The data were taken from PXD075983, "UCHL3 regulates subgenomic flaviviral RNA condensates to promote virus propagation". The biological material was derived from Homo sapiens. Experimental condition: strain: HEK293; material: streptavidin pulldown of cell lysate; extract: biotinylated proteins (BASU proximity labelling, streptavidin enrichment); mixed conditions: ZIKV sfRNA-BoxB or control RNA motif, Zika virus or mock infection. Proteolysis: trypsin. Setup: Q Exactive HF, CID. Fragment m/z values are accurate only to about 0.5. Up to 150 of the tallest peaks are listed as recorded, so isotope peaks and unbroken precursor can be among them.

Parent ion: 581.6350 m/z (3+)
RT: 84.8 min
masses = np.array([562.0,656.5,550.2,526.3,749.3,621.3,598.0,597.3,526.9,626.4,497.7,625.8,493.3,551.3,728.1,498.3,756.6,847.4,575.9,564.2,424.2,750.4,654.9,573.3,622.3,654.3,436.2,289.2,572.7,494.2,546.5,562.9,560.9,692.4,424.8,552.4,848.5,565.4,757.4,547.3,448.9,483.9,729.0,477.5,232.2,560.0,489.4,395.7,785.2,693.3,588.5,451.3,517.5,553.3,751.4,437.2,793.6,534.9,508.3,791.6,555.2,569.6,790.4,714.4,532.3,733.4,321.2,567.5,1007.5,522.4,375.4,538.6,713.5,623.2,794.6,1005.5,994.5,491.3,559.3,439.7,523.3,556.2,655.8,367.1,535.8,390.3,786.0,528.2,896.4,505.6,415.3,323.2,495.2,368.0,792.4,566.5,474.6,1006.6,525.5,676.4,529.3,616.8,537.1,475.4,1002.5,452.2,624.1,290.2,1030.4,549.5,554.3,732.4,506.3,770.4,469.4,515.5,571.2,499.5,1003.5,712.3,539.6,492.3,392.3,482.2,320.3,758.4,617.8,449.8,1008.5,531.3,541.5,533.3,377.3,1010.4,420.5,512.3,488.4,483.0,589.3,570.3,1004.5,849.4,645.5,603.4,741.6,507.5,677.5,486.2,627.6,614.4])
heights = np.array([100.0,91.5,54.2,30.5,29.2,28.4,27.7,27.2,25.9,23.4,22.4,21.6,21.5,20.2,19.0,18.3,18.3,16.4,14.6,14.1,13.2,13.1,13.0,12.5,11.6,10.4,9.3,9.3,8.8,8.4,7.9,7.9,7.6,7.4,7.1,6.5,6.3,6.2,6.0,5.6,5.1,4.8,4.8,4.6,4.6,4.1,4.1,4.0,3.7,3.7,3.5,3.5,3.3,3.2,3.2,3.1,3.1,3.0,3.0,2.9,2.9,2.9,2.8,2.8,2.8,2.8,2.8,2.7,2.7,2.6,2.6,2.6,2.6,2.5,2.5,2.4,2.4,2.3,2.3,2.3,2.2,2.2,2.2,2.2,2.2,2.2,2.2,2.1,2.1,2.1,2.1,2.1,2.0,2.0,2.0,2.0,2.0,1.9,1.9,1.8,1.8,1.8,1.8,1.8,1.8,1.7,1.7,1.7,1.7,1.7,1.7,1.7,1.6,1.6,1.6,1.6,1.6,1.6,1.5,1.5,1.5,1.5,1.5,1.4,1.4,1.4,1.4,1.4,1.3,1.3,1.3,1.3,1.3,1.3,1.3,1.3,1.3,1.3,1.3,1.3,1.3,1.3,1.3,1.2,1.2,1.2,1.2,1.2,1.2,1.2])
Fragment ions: 232.2 (y2); 289.2 (y3); 436.2 (y4); 493.3 (y5); 550.2 (y6); 621.3 (y7); 692.4 (y8); 749.3 (y9); 896.4 (y10); 491.3 (b2); 733.4 (b6); 790.4 (b7); 847.4 (b8); 424.2 (b8^2); 994.5 (b9); 497.7 (b9^2); 526.3 (b10^2); 562.0 (b11^2); 597.3 (b12^2); 625.8 (b13^2); 654.3 (b14^2); 728.1 (b15^2); 756.6 (b16^2); 575.9 (precursor-H2O^3); 437.2 (y4 13C); 494.2 (y5 13C); 551.3 (y6 13C); 622.3 (y7 13C); 693.3 (y8 13C); 750.4 (y9 13C); 848.5 (b8 13C)
Top hit: [+304.2071]-SVAGGGGGFGAAGGFGGR
Probability: 99%
PTMs: a TMTpro tag on the N-terminus
Chemical formula: C69[13C]7H116N22[15N]2O23
Theoretical neutral mass: 1741.8821 Da
Precursor mass error: +0.6 ppm
Cleavages seen: 12 of 17
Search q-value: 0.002
Neutral mass: 1741.883 Da